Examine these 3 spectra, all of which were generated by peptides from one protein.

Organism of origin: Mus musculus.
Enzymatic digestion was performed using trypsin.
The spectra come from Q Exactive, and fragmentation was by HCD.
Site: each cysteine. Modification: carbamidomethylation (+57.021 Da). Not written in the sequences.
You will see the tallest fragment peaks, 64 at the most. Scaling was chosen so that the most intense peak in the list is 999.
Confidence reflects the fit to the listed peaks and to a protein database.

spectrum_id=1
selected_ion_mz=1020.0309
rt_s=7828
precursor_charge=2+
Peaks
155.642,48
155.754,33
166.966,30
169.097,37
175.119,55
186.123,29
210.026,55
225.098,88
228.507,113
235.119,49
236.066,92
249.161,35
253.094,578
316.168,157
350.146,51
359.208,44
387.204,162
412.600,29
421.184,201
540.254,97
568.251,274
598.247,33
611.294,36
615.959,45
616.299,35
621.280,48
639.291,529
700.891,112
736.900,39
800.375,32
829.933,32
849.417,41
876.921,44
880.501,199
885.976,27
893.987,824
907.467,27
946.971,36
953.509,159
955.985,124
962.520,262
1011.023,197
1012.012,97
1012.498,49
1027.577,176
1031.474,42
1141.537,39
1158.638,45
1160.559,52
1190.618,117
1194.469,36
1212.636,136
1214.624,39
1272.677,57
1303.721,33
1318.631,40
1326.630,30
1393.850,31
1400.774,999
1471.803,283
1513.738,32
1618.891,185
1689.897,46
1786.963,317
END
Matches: {"DHPAFAPLYFPTELHRK": "99%"}
Fragment assignments: 880.501 y7 | 1027.577 y8 | 1190.618 y9 | 1303.721 y10 | 1400.774 y11 | 700.891 y11^2 | 1471.803 y12 | 1618.891 y13 | 1689.897 y14 | 1786.963 y15 | 893.987 y15^2 | 962.520 y16^2 | 253.094 b2 | 350.146 b3 | 421.184 b4 | 568.251 b5 | 639.291 b6 | 849.417 b8 | 1012.498 b9 | 946.971 b16^2 | 953.509 y16-18^2 | 621.280 b6-18 | 1141.537 b10-18 | 225.098 a2 | 540.254 a5 | 611.294 a6 | 1011.023 p-18^2 | 169.097 int. PA | 235.119 int. HP | 316.168 int. PAF | 387.204 int. PAFA

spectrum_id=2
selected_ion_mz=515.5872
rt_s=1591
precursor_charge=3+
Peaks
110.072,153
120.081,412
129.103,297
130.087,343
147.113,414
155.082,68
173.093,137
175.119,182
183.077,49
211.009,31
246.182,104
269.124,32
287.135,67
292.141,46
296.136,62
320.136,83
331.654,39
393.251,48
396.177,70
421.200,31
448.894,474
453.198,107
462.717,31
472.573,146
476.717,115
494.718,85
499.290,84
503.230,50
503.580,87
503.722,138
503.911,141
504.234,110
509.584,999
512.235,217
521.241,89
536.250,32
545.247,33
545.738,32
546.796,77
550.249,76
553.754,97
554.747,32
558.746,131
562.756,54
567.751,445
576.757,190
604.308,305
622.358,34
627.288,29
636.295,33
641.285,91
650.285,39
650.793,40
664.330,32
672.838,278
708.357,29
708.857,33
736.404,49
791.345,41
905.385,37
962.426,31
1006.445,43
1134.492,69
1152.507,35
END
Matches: {"EAHDRAENTQFVK": "99%"}
Fragment assignments: 147.113 y1 | 246.182 y2 | 393.251 y3 | 622.358 y5 | 736.404 y6 | 546.796 y9^2 | 604.308 y10^2 | 672.838 y11^2 | 448.894 y11^3 | 708.357 y12^2 | 472.573 y12^3 | 1152.507 b10 | 576.757 b10^2 | 650.285 b11^2 | 129.103 y1-18 | 130.087 y1-17 | 664.330 y11-17^2 | 183.077 b2-18 | 320.136 b3-18 | 296.136 b5-18^2 | 331.654 b6-18^2 | 791.345 b7-18 | 396.177 b7-18^2 | 905.385 b8-18 | 453.198 b8-18^2 | 1006.445 b9-18 | 503.722 b9-18^2 | 1134.492 b10-18 | 567.751 b10-18^2 | 641.285 b11-18^2 | 173.093 a2 | 509.584 p-18^3 | 110.072 imm. H | 120.081 imm. F | 708.857 y12^2+i

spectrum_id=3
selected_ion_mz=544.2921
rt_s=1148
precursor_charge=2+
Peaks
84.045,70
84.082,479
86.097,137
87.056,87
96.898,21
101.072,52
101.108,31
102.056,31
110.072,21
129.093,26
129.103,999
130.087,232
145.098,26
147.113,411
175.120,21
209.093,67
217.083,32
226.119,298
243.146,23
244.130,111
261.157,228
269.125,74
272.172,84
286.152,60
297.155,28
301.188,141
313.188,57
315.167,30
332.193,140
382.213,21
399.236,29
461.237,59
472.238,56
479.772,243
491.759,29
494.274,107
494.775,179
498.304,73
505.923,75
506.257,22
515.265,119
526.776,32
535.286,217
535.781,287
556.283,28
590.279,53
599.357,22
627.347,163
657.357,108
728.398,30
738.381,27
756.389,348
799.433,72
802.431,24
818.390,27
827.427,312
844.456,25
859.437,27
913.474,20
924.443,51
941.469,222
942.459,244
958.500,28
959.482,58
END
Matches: {"ERIVEEANK": "99%"}
Fragment assignments: 147.113 y1 | 261.157 y2 | 332.193 y3 | 461.237 y4 | 590.279 y5 | 802.431 y7 | 479.772 y8^2 | 286.152 b2 | 399.236 b3 | 498.304 b4 | 627.347 b5 | 756.389 b6 | 827.427 b7 | 941.469 b8 | 129.103 y1-18 | 130.087 y1-17 | 243.146 y2-18 | 244.130 y2-17 | 315.167 y3-17 | 269.125 b2-17 | 382.213 b3-17 | 738.381 b6-18 | 924.443 b8-17 | 102.056 a1 | 599.357 a5 | 728.398 a6 | 799.433 a7 | 913.474 a8 | 535.286 p-18^2 | 535.781 p-17^2 | 84.045 imm. E-18 | 84.082 imm. K-17 | 86.097 imm. L/I | 87.056 imm. N | 101.108 imm. K

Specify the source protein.
Heme oxygenase 2 (Hmox2, O70252).

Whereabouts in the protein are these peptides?
EAHDRAENTQFVK (42-54), DHPAFAPLYFPTELHRK (89-105), ERIVEEANK (216-224).

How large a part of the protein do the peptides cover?
A total of 39 of 315 residues (12%).